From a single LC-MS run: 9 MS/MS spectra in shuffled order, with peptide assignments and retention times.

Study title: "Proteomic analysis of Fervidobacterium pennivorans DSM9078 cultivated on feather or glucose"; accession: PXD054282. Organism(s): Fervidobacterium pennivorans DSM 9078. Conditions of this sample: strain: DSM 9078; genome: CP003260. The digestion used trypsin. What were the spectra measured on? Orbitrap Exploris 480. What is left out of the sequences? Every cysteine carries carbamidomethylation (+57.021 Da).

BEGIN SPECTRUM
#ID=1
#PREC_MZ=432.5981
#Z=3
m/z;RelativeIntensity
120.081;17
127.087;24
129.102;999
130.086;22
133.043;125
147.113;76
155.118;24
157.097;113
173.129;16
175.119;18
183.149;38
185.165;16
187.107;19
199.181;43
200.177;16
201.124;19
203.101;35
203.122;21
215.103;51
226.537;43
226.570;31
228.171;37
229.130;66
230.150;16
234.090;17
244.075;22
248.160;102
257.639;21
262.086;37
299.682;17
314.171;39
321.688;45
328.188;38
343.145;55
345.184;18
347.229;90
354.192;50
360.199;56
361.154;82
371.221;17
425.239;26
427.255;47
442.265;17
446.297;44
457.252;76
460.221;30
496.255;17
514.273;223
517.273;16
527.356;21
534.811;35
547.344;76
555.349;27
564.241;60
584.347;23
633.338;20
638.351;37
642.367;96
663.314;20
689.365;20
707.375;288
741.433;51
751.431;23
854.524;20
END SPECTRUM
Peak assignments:
y1 +R: 175.119
y4 +GAG: 360.199
y5 +P: 457.252
y5^2: 229.130
y6 +G: 514.273
y6^2: 257.639
y7 +K: 642.367
y7^2: 321.688
y8 +V: 741.433
y8^2: 371.221
y9 +I: 854.524
y11^2 +DV: 534.811
y12^2 +V: 584.347
b2 +KV: 228.171
b4 +DV: 442.265
b5 +I: 555.349
b4-NH3: 425.239
a2: 200.177
a5: 527.356
internal-VDV: 314.171
internal-DVI: 328.188
internal-VDVI: 427.255
Assignment: KVDVIVKGPGAGR (99%)
Further peaks fit a co-eluting peptide: GVCTVVTK, 2+, precursor 432.24. Ions: y1 147.113, b2 157.097, y2 248.160, y3 347.229, y4 446.297, y5 547.344, y6 707.375
tR = 21.6 min

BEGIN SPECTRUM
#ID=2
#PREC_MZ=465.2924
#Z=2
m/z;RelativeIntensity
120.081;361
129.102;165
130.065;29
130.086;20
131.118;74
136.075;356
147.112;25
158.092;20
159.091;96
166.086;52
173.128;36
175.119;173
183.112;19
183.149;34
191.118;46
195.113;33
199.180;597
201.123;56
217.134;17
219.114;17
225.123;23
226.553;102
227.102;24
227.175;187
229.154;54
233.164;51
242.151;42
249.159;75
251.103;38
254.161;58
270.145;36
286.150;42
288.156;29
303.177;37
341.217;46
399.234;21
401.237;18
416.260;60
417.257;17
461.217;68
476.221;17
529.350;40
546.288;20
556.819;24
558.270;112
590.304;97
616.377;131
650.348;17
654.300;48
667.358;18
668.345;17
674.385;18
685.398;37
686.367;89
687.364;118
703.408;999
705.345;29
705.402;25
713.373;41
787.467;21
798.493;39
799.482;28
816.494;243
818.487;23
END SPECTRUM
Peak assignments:
y1 +R: 175.119
y2 +Q: 303.177
y3 +L: 416.260
y4 +L: 529.350
y5 +S: 616.377
y6 +S: 703.408
y7 +L: 816.494
b2 +IL: 227.175
b4 +SS: 401.237
y1-NH3: 158.092
y2-NH3: 286.150
y3-NH3: 399.234
y6-H2O: 685.398
a2: 199.180
internal-LS-CO: 173.128
internal-LS-H2O: 183.112
internal-LS: 201.123
internal-LQ: 242.151
internal-LSS-H2O: 270.145
internal-LSS: 288.156
Assignment: ILSSLLQR (99%)
tR = 55.1 min

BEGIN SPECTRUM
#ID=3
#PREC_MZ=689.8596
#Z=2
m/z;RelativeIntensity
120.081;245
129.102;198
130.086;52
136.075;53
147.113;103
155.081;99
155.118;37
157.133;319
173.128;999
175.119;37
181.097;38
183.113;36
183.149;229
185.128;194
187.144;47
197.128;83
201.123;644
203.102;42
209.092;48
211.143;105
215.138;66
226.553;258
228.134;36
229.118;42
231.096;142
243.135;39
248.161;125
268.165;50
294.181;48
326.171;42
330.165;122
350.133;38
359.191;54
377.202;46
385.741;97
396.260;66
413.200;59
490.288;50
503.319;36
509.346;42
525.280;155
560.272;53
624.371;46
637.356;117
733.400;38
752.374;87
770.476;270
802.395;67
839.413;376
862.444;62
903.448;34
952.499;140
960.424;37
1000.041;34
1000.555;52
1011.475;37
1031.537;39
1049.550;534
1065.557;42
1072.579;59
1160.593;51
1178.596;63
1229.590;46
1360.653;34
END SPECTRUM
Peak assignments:
y1 +K: 147.113
y2 +T: 248.161
y3 +E: 377.202
y4 +L: 490.288
y5 +F: 637.356
y6 +D: 752.374
y7 +S: 839.413
y8 +L: 952.499
y9 +P: 1049.550
y9^2: 525.280
y10 +E: 1178.596
b2 +SL: 201.123
b3 +E: 330.165
y1-H2O: 129.102
y1-NH3: 130.086
y3-H2O: 359.191
y9-H2O: 1031.537
y10-H2O: 1160.593
b2-H2O: 183.113
a2: 173.128
internal-PL-CO: 183.149
internal-ET-CO: 203.102
internal-PL: 211.143
internal-LE-CO: 215.138
internal-ET: 231.096
internal-LE: 243.135
internal-SDF: 350.133
internal-PLSD: 413.200
internal-PLSDF: 560.272
immonium F: 120.081
Assignment: SLEPLSDFLETK (99%)
tR = 88.3 min

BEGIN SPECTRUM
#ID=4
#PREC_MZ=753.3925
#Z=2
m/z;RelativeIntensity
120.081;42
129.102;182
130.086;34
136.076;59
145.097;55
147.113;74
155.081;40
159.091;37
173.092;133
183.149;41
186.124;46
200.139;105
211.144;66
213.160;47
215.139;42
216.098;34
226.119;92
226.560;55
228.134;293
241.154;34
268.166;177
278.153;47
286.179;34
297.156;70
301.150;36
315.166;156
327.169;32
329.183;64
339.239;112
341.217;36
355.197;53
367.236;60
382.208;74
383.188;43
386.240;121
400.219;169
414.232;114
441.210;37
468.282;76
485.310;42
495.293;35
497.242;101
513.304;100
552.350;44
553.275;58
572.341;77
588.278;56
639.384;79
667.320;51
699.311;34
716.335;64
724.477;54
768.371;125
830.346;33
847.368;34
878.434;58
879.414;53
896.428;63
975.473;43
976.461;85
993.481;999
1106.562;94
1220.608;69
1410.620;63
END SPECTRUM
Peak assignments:
y1 +K: 147.113
y2 +M: 278.153
y4 +FQ: 553.275
y5 +N: 667.320
y6 +T: 768.371
y7 +Q: 896.428
y8 +P: 993.481
y8^2: 497.242
y9 +L: 1106.562
y10 +N: 1220.608
b2 +AT: 173.092
b3 +L: 286.179
b4 +N: 400.219
b5 +L: 513.304
y1-H2O: 129.102
y1-NH3: 130.086
y8-H2O: 975.473
y8-NH3: 976.461
b2-H2O: 155.081
b3-H2O: 268.166
b4-H2O: 382.208
b4-NH3: 383.188
b5-H2O: 495.293
a2: 145.097
a5: 485.310
internal-LP-CO: 183.149
internal-LN-CO: 200.139
internal-LP: 211.144
internal-TL: 215.139
internal-TN: 216.098
internal-PQ: 226.119
internal-LN: 228.134
internal-TLN: 329.183
internal-LNL: 341.217
internal-PQTN: 441.210
internal-PQTNF: 588.278
internal-PQTNFQ: 716.335
immonium F: 120.081
Assignment: ATLNLPQTNFQMK (99%)
tR = 67.5 min

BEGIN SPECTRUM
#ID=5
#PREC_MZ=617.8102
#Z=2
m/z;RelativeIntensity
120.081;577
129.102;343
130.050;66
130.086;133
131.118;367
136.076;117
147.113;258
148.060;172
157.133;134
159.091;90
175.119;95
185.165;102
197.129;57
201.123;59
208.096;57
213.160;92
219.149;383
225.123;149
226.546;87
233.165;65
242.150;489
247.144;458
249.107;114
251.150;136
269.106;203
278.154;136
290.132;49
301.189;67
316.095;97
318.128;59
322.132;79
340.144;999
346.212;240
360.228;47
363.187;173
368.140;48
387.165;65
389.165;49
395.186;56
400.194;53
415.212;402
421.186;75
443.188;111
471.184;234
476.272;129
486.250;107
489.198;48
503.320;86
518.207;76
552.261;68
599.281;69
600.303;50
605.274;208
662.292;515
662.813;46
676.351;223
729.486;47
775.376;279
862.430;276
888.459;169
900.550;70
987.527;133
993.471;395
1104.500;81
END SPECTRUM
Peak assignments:
y1 +K: 147.113
y3 +SE: 363.187
y4 +I: 476.272
y6 +AE: 676.351
y7 +W: 862.430
y8 +M: 993.471
b2 +LQ: 242.150
y1-H2O: 129.102
y1-NH3: 130.086
y9-NH3: 1104.500
y9-H2O^2: 552.261
b2-NH3: 225.123
internal-WAE: 387.165
internal-MWA: 389.165
internal-MWAE: 518.207
immonium W: 159.091
Assignment: LQMWAEISEK (99%)
tR = 66.0 min

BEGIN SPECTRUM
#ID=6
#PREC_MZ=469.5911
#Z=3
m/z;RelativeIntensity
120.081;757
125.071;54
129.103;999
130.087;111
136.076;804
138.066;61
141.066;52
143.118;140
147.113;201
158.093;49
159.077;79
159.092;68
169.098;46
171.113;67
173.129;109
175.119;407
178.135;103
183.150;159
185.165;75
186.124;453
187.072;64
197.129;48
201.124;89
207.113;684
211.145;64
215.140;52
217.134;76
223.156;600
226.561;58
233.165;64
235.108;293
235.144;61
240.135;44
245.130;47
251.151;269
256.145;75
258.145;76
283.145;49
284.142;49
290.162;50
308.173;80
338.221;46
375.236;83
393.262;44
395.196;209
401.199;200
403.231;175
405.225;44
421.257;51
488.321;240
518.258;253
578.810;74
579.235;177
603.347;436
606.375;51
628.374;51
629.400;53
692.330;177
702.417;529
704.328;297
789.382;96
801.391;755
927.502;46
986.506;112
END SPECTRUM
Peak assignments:
y1 +R: 175.119
y3 +LD: 403.231
y4 +D: 518.258
y6 +PW: 801.391
y6^2: 401.199
y8 +GK: 986.506
y10^2 +GI: 578.810
b2 +HI: 251.151
b3 +G: 308.173
b4 +I: 421.257
b6 +GK: 606.375
y1-NH3: 158.093
b3-H2O: 290.162
a2: 223.156
a4: 393.262
immonium W: 159.092
Assignment: HIGIGKPWDLDR (99%)
tR = 47.7 min

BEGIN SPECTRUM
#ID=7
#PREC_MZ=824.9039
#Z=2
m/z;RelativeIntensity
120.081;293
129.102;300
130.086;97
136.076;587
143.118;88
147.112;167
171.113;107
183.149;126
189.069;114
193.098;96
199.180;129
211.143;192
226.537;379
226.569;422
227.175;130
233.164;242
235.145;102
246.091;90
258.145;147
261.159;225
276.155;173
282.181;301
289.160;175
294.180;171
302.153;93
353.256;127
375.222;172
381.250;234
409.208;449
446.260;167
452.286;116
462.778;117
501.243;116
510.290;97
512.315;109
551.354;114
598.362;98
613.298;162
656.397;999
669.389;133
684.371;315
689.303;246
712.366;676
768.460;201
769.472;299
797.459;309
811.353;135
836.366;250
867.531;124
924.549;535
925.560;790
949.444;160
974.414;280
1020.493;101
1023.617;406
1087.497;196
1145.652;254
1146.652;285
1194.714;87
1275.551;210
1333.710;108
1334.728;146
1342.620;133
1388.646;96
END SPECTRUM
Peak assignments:
y2 +NR: 289.160
y6: 811.353
y7 +Y: 974.414
y8 +L: 1087.497
y10 +GM: 1275.551
y11 +L: 1388.646
b2 +LF: 261.159
b11-H2O: 1342.620
a2: 233.164
immonium F: 120.081
immonium Y: 136.076
Assignment: LFLGMLYYNMNNR (99%)
Further peaks fit a co-eluting peptide: ILNKEAVVGVIGMGYVGLPLAVEK, 3+, precursor 823.81. Ions: y1 147.112, b2 227.175, y2 276.155, y3 375.222, y4 446.260, y6 656.397, b6 669.389, b7 768.460, b8 867.531, b9 924.549, b10 1023.617, y11 1145.652, y13 1333.710
tR = 94.5 min

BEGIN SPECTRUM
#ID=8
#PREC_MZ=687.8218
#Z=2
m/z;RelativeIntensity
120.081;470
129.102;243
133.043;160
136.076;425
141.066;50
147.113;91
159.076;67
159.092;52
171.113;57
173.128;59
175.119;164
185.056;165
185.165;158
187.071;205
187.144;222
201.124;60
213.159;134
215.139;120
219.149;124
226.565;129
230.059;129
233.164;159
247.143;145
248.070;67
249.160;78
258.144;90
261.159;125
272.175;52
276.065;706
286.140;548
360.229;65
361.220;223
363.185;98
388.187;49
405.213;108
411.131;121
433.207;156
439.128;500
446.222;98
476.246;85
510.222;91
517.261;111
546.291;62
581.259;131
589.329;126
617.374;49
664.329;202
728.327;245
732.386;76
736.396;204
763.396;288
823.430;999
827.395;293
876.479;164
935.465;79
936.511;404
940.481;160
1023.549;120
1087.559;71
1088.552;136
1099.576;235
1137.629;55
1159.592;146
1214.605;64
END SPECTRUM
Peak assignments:
y1 +R: 175.119
y3 +SV: 361.220
y4 +D: 476.246
y5 +I: 589.329
y6 +F: 736.396
y7 +S: 823.430
y8 +I: 936.511
y9 +Y: 1099.576
y10 +D: 1214.605
b2 +CD: 276.065
b3 +Y: 439.128
a1: 133.043
a2: 248.070
a3: 411.131
internal-IS-CO: 173.128
internal-IS: 201.124
internal-FI-CO: 233.164
internal-FI: 261.159
immonium F: 120.081
immonium Y: 136.076
Assignment: CDYISFIDSVR (99%)
tR = 84.0 min

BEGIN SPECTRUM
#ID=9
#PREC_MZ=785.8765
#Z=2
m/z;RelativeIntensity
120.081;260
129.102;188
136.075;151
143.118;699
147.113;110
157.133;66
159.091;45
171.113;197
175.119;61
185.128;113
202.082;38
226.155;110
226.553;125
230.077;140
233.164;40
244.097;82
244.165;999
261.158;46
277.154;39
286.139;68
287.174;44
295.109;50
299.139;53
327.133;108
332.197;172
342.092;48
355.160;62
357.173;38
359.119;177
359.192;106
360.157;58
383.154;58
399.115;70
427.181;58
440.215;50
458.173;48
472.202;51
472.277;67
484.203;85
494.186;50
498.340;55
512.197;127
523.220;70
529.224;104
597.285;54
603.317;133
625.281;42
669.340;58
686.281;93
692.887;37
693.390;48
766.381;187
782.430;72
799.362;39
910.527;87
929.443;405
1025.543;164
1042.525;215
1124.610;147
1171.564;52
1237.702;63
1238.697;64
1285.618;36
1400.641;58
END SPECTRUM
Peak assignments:
y1 +K: 147.113
y2 +P: 244.165
y3 +D: 359.192
y4 +L: 472.277
y5 +M: 603.317
y6 +Y: 766.381
y7 +Y: 929.443
y8 +I: 1042.525
y9 +E: 1171.564
y10 +N: 1285.618
y11 +D: 1400.641
b2 +GI: 171.113
b3 +D: 286.139
b5 +NE: 529.224
y1-H2O: 129.102
y2-H2O: 226.155
b4-NH3: 383.154
b5-NH3: 512.197
b6-NH3: 625.281
a2: 143.118
internal-DN-CO: 202.082
internal-DN: 230.077
internal-IY: 277.154
internal-YM: 295.109
internal-YY-CO: 299.139
internal-YY: 327.133
internal-NEI: 357.173
internal-DNE: 359.119
internal-MLD: 360.157
internal-IYY: 440.215
internal-YYM: 458.173
internal-IDNE: 472.202
internal-YMLD: 523.220
immonium Y: 136.075
Assignment: GIDNEIYYMLDPK (99%)
tR = 91.8 min